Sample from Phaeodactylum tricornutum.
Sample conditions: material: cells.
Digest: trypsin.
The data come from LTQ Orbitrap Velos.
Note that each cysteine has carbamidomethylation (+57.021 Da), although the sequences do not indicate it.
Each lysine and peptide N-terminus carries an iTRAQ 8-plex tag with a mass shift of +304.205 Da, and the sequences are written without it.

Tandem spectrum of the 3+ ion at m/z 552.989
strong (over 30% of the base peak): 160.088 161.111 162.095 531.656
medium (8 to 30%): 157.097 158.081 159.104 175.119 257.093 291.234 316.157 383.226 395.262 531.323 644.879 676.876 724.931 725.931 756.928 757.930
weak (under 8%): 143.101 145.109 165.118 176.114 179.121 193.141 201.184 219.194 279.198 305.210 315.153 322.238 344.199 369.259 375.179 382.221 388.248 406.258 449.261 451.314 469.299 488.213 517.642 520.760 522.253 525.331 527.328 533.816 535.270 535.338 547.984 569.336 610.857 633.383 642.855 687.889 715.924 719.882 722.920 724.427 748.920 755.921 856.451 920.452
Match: KAEEAM(+15.99)VVR 90%
Explained intensity: 23%
Bonds covered: 6 of 8
From protein: fructose-bisphosphate aldolase (Fba3, B7G4R3)
Residues: 335-343
Observed mass: 1655.945 Da
Stretches of unproven order: A2-E3
Annotated peaks: 531.66 parent-CH4SO+++, 175.12 y1, 369.26 b1++, 305.21 tag ion, 642.86 b6++, 856.45 y8-CH4SO, 569.34 b5++, 533.82 b4++, 469.30 b3++, 527.33 y5-CH4SO, 920.45 y8